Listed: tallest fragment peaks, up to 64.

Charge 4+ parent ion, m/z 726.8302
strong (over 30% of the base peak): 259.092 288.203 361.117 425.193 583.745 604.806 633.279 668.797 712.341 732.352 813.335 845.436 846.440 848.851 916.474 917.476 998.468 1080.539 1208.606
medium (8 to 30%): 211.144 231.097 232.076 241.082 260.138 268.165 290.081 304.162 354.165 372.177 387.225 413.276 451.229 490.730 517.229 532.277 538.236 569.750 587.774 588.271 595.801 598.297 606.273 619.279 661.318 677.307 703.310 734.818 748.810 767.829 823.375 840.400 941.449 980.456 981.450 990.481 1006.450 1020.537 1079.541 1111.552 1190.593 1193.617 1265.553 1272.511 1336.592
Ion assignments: internal PL (211.144); internal AC(+57.02) (232.076); a2 (260.138); internal PLG (268.165); internal C(+57.02)E (290.081); y2 (304.162); internal AC(+57.02)E (361.117); b3 (425.193); y3 (451.229); y8-H2O^2+ (490.730); b9^2+ (583.745); y10-H2O^2+ (595.801); y4 (598.297); y10^2+ (604.806); b10^2+ (633.279); b11^2+ (668.797); y5 (712.341); b12^2+ (748.810); b13^2+ (813.335); y6-NH3 (823.375); y6 (840.400); b14^2+ (848.851); y7 (941.449); y8-H2O (980.456); y8-NH3 (981.450); y8 (998.468); b8 (1006.450); y9 (1111.552); y10-H2O (1190.593); y10 (1208.606); b10 (1265.553); b11 (1336.592)
Candidate: TWHPEHFAC(+57.02)VAC(+57.02)EAPLGTQNFFER
Confidence: high, 99%
Mods: carbamidomethylation on C9 and carbamidomethylation on C12 | Theoretical neutral mass: 2903.2908 Da | Precursor error: +0.3 ppm | Explained intensity: 57% | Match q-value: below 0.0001 | Protein match: LIM zinc-binding domain-containing protein (NEMVEDRAFT_v1g104924, A7S548) | Observed mass: 2903.292 Da

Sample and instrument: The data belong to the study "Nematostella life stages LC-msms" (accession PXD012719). Species: Nematostella vectensis. Digestion of the proteins employed trypsin. MS/MS on Q Exactive, fragmentation by HCD.